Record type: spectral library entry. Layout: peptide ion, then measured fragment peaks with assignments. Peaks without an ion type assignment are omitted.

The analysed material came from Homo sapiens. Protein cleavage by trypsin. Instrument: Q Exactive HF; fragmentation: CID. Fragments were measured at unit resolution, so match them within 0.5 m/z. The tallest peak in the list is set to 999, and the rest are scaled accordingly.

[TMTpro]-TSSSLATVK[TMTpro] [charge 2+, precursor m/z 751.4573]
406.2  81 (b1), 451.3  435 (y1), 452.3  74 (y1 iso1), 550.4  162 (y2), 651.4  206 (y3), 652.5  65 (y3 iso1), 667.4  82 (b4), 722.6  305 (y4)
723.7  127 (y4 iso1), 742.6  999 (precursor-H2O++), 780.4  112 (b5), 851.5  201 (b6), 922.5  67 (y6), 934.4  77 (b7-H2O), 952.5  146 (b7), 1009.6  73 (y7)
1033.6  240 (b8-H2O), 1051.5  97 (b8), 1096.6  117 (y8)
Match confidence: 99%

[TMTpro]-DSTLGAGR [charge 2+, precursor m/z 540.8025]
175.1  68 (y1), 285.2  174 (y3-H2O), 420.2  791 (b1), 489.2  65 (b2-H2O), 507.3  71 (b2), 532.0  999 (precursor-H2O++), 574.2  58 (y6), 608.3  88 (b3)
661.4  978 (y7), 662.3  156 (y7 iso1), 703.5  82 (b4-H2O), 721.3  158 (b4), 778.4  188 (b5), 779.4  60 (b5 iso1), 849.4  247 (b6), 906.4  167 (b7)
907.5  64 (b7 iso1)
Match confidence: 99%

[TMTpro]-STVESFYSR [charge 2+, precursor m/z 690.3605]
392.3  143 (b1), 408.3  92 (y3-NH3), 493.3  110 (b2), 554.3  86 (y4-H2O), 592.4  229 (b3), 659.3  999 (y5), 660.3  202 (y5 iso1), 681.5  824 (precursor-H2O++)
721.4  684 (b4), 722.4  91 (b4 iso1), 788.3  159 (y6), 790.4  211 (b5-H2O), 808.4  226 (b5), 887.4  126 (y7), 937.5  164 (b6-H2O), 955.5  360 (b6)
988.5  234 (y8), 1118.5  171 (b7), 1205.6  182 (b8), 1206.6  120 (b8 iso1)
Match confidence: 99%

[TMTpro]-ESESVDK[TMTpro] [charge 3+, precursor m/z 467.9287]
283.8  51 (y2++), 333.3  92 (y3++), 360.2  75 (b4-H2O++), 369.3  44 (b4++), 376.8  65 (y4++), 409.7  817 (b5-H2O++), 418.9  239 (b5++), 451.3  289 (y1)
452.4  53 (y1 iso1), 566.3  999 (y2), 567.3  176 (y2 iso1), 650.3  97 (b3), 651.3  16 (b3 iso1), 719.3  236 (b4-H2O), 720.3  50 (b4-H2O iso1), 737.3  172 (b4)
738.3  38 (b4 iso1)
Match confidence: 99%